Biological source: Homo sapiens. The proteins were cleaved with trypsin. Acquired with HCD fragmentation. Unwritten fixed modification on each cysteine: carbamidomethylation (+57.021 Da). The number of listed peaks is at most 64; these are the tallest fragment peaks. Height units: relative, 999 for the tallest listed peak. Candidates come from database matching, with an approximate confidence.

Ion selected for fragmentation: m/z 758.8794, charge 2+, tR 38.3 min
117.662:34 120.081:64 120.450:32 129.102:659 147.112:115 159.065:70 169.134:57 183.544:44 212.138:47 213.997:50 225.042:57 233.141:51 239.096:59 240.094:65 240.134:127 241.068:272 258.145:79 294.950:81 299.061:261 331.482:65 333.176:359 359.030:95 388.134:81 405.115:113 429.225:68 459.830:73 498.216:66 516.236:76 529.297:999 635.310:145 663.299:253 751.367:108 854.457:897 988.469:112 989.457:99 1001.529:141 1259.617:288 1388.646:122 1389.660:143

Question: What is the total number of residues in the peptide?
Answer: Peptide length = 13 residues.

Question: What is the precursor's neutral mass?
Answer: 1515.744 Da = 2 × (m/z − 1.00728).

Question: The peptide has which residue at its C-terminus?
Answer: That is lysine (K).

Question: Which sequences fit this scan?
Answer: KEQ[+0.9840]EFPVEPVGEK - 99%

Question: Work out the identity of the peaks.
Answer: 147.112 y1, 333.176 y3, 529.297 y5, 854.457 y8, 1001.529 y9, 1259.617 y11, 1388.646 y12, 258.145 b2, 516.236 b4, 663.299 b5, 988.469 b8, 129.102 y1-18, 240.134 b2-18, 498.216 b4-18, 388.134 EQ[+0.9840]E internal, 120.081 imm. F, 1389.660 y12 M+1

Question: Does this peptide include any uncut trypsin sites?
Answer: The chain stayed uncut after K1, which makes 1.

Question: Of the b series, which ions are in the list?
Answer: b2, b4, b5 and b8.

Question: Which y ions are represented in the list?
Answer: y1, y3, y5, y8, y9, y11 and y12.